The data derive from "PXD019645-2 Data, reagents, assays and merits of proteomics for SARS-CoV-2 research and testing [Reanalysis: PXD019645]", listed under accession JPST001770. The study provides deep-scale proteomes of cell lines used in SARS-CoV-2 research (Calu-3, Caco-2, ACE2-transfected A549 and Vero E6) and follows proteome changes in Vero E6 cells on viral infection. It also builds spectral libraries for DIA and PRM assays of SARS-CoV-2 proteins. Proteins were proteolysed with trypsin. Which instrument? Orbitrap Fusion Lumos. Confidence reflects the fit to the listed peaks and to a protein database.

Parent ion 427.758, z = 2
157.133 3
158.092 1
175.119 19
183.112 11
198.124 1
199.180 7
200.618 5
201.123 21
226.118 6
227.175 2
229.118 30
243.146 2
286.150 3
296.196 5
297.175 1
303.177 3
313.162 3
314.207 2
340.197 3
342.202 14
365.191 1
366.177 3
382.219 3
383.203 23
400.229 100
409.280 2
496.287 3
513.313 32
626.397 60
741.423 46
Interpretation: LDLLPQR
Match confidence: near certain
Modified residues: none
Calculated mass: 853.5022 Da
Bonds covered: 6 of 6
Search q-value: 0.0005
Precursor neutral mass: 853.501 Da
Order not fixed by the main ion series: none
Labelled peaks: 175.119 -> y1, 303.177 -> y2, 400.229 -> y3, 513.313 -> y4, 626.397 -> y5, 741.423 -> y6, 229.118 -> b2, 342.202 -> b3, 158.092 -> y1-NH3, 286.150 -> y2-NH3, 382.219 -> y3-H2O, 383.203 -> y3-NH3, 496.287 -> y4-NH3, 201.123 -> a2, 314.207 -> a3, 198.124 -> int PQ-CO, 199.180 -> int LL-CO, 226.118 -> int PQ, 227.175 -> int LL